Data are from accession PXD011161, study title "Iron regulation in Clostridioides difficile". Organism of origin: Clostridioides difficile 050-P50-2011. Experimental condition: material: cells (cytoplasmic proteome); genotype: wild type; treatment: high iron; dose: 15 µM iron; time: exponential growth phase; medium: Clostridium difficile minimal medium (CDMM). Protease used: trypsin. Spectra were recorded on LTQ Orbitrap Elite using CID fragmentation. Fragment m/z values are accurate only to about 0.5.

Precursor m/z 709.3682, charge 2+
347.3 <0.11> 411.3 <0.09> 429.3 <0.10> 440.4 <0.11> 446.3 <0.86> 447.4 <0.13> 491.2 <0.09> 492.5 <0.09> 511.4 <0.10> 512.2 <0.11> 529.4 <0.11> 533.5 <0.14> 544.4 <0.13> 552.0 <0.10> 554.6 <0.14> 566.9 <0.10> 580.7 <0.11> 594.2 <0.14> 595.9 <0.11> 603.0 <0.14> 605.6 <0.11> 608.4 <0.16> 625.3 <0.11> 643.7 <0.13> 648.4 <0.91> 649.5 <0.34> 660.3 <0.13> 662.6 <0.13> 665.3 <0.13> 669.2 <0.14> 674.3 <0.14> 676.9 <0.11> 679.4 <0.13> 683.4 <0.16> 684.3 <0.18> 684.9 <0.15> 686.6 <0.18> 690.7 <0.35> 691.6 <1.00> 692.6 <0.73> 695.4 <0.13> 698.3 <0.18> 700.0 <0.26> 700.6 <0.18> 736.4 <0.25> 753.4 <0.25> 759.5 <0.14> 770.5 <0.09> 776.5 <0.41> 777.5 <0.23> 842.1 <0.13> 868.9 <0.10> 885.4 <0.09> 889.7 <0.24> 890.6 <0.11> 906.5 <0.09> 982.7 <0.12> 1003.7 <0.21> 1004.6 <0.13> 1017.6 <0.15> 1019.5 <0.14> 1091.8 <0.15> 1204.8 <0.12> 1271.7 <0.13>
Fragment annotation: 347.3 y3; 446.3 y4; 533.5 y5; 648.4 y6; 776.5 y7; 889.7 y8; 1003.7 y9; 1204.8 y11; 603.0 y11 2+; 529.4 b5; 770.5 b7; 885.4 b8; 1271.7 b12; 511.4 b5-H2O; 512.2 b5-NH3; 625.3 b6-NH3; 753.4 b7-NH3; 700.6 precursor-H2O 2+; 447.4 y4 iso1; 649.5 y6 iso1; 777.5 y7 iso1; 890.6 y8 iso1; 1004.6 y9 iso1
Possible peptides:
#1 VNNSNLQN[Deamidated]SVTVK: 0.99
Modified residues: deamidation on N8; Precursor mass error: +0.7 ppm; Explained intensity: 42%; Bond coverage: 9 of 12; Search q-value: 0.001; Order not fixed by the main ion series: V1-N2, N3-S4, T11-V12